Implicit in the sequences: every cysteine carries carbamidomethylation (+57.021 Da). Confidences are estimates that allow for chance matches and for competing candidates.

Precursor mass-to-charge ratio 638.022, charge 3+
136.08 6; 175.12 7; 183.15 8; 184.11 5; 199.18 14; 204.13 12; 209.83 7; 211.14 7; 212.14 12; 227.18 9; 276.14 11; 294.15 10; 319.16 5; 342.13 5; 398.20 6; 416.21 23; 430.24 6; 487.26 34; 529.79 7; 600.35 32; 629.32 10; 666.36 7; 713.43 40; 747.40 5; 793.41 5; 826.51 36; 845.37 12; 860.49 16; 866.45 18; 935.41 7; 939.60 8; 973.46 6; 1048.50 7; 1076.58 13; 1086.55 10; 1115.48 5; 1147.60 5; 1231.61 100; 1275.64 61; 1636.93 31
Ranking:
- M[Oxidation]KPEDIDKIILIGGPTR - 99%
Formula: C84H146N22O26S
Calculated monoisotopic mass: 1911.0499 Da
Cleavages seen: 9 of 16
Species: Candidatus Nitrosocaldus
Order taken from the database: M1-K2, P3-D7, G14-T16
What each peak is: 175.12: y1, 212.14: b2-CH4SO, 276.14: b2, 342.13: internal-PED, 430.24: y4, 487.26: y5, 600.35: y6, 713.43: y7, 826.51: y8, 845.37: b7, 939.60: y9, 973.46: b8, 1086.55: b9

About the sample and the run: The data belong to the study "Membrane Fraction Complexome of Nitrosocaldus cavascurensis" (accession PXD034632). Species sampled: Candidatus Nitrosocaldus cavascurensis. Conditions of this sample: material: cell membrane fraction; medium: freshwater medium with 1 mM ammonium chloride and 1 mM pyruvate; setting: bioreactor batch culture at 68 °C, pH 7.0; extract: n-dodecyl-beta-D-maltoside solubilized membrane proteins, blue-native PAGE gel bands. Digestion was done with trypsin. Instrument for these spectra: Q Exactive HF. Fragment peaks have been charge-reduced to 1+ wherever their charge could be determined.